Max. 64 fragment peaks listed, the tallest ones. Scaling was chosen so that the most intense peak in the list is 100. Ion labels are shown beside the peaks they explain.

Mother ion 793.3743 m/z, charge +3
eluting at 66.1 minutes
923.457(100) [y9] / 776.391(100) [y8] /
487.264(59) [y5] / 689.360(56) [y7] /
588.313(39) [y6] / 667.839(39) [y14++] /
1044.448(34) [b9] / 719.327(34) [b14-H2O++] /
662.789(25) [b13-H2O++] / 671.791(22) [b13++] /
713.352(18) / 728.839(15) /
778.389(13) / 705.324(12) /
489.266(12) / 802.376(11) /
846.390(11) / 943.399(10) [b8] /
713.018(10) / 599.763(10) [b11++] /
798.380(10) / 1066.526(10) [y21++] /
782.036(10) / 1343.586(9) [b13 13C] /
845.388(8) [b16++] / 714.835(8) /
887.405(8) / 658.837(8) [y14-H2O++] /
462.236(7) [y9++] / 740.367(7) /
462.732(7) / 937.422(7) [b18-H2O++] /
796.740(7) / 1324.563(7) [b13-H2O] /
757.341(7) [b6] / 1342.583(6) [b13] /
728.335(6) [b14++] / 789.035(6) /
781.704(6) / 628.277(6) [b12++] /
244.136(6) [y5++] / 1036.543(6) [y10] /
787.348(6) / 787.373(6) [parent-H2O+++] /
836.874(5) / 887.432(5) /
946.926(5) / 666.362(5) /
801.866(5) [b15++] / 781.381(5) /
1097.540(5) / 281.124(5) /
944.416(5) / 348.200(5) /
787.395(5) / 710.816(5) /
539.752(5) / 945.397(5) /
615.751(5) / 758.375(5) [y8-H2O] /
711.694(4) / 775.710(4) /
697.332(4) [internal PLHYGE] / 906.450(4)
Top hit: DMPLHYGETPGGSIFSTTPGGSR[Methyl] [high]
Explained intensity: 71%; Residues whose order the peaks leave open: D1-M2, P3-Y6, G7-E8, P10-G11, P19-R23

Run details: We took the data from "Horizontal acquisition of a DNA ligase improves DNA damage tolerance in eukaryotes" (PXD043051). The sample is from Adineta vaga. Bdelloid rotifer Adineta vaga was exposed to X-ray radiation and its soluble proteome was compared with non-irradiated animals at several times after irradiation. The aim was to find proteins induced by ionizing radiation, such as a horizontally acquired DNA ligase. Experimental condition: material: whole animal soluble protein extract. Proteolysis was carried out with trypsin. Run on timsTOF Pro.